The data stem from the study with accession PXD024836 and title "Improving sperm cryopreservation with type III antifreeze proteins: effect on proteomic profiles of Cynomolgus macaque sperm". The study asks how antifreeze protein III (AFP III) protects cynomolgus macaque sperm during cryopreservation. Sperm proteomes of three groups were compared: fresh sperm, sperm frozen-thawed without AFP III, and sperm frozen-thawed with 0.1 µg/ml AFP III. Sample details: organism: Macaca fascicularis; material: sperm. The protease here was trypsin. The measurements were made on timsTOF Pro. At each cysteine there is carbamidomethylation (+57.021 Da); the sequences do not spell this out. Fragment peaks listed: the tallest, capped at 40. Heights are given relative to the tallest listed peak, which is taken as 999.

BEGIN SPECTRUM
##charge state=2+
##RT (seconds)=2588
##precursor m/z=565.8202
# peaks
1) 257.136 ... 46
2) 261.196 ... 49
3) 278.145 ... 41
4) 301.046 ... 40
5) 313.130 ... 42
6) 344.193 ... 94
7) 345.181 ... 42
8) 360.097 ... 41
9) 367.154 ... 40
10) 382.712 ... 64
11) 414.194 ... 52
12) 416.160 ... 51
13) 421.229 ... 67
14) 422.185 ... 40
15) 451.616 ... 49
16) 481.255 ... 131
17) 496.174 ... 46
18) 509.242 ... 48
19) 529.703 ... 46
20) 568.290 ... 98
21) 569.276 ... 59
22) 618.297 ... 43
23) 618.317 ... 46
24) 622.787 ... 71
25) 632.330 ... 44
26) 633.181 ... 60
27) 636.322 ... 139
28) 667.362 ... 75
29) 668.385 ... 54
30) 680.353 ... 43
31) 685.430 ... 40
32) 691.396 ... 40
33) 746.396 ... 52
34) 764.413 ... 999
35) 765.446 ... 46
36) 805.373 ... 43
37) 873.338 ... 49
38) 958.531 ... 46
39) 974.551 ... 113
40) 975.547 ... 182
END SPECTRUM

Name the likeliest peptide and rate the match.
- GVPIPVFHHK - firm, 99%

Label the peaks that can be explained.
344.19 internal PVF
382.71 y6²⁺
421.23 y3
481.26 internal PVFH
568.29 y4
667.36 y5
764.41 y6
974.55 y8

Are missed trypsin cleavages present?
No, none.